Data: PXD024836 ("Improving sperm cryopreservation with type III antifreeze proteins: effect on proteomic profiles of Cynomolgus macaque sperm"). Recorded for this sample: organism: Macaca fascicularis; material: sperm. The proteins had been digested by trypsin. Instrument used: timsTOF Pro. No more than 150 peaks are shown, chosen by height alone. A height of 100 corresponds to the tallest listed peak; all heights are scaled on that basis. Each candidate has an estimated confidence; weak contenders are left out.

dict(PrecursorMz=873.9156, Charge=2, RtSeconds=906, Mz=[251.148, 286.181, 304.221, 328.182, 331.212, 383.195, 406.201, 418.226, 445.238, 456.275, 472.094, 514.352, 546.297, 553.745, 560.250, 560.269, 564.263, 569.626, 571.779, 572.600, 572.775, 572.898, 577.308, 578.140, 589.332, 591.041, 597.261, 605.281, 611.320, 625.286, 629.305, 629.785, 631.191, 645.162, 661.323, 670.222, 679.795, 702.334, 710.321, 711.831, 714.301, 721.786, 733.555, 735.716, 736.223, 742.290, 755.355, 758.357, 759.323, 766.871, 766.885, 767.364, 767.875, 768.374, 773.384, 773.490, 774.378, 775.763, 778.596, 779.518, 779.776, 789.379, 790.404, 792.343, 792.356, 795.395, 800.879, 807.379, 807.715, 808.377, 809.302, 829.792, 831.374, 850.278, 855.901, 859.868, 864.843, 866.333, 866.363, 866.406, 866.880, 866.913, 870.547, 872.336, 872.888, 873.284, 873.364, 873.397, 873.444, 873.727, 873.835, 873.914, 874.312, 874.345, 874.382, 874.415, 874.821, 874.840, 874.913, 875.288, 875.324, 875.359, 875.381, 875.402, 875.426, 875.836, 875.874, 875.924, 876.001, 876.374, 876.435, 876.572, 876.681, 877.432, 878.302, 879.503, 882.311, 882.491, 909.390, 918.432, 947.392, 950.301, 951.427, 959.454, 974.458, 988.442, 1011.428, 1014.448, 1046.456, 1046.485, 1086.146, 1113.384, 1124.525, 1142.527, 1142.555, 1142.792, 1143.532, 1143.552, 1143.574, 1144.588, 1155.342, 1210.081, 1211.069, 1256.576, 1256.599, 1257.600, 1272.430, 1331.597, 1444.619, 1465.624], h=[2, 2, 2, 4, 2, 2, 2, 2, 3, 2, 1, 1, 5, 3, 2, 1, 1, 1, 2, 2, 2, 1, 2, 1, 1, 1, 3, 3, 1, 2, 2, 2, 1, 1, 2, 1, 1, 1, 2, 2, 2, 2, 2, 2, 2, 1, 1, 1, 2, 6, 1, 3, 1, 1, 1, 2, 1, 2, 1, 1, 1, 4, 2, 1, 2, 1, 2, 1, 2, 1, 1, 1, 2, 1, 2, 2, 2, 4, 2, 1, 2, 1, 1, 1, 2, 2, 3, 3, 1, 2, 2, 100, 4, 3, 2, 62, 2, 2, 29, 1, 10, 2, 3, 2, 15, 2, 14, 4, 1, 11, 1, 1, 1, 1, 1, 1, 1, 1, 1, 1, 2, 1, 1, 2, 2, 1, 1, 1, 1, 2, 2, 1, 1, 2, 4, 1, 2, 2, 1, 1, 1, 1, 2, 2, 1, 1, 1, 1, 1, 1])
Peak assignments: 286.181: y2-17; 328.182: b3; 546.297: y4; 571.779: y10^2; 597.261: PAGQQD internal; 605.281: b5; 661.323: y5; 702.334: b6; 710.321: y12^2; 755.355: b7-18; 758.357: y13-17^2; 766.871: y13^2; 773.384: b7; 789.379: y6; 792.356: b14-17^2; 800.879: b14^2; 873.914: prec^2; 974.458: y8; 1124.525: y10-18; 1142.555: y10; 1143.552: y10 13C; 1256.599: y11; 1257.600: y11 13C; 1444.619: b13
Best hit: VDLYNPAGQQDQDRK - 99%
Molecular formula: C73H115N23O27; Error: -9.5 ppm; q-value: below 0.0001; Measured neutral mass: 1745.817 Da